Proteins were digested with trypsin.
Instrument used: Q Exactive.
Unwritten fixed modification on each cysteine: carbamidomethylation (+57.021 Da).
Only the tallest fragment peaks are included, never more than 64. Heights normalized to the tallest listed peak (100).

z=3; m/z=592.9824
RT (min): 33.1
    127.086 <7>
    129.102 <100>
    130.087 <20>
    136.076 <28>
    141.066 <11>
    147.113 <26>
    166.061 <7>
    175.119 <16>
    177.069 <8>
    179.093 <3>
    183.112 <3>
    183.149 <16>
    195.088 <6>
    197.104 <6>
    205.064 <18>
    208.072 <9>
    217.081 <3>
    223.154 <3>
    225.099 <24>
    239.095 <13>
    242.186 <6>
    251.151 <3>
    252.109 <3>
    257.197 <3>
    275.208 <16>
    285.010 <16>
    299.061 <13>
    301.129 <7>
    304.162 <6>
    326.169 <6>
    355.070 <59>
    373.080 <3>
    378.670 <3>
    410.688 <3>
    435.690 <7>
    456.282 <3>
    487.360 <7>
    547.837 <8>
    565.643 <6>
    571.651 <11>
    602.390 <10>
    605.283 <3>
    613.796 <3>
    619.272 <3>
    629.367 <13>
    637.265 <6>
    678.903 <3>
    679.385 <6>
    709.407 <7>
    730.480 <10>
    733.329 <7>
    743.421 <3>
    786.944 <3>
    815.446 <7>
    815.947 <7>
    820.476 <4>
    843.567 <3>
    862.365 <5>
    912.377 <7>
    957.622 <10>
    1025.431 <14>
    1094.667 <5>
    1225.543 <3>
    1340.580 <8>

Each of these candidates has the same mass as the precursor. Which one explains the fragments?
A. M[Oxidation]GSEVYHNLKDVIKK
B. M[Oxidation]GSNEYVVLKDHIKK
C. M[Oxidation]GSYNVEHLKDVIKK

The answer is M[Oxidation]GSEVYHNLKDVIKK, option A. b and y ion matches: 14 for A, 6 for B and 10 for C.

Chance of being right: 99%
Peaks accounted for:
y1	147.11
y2	275.21
y4	487.36
y5	602.39
y6	730.48
y7	843.57
y9	1094.67
y9++	547.84
y10++	629.37
y11++	678.90
y12++	743.42
y13++	786.94
y14++	815.45
b2	205.06
y1-H2O	129.10
y1-NH3	130.09
y2-H2O	257.20
b2-CH4SO	141.07
b6-CH4SO	619.27
a2	177.07
precursor-CH4SO+++	571.65
internal LKDV	456.28
immonium Y	136.08
y14++ 13C	815.95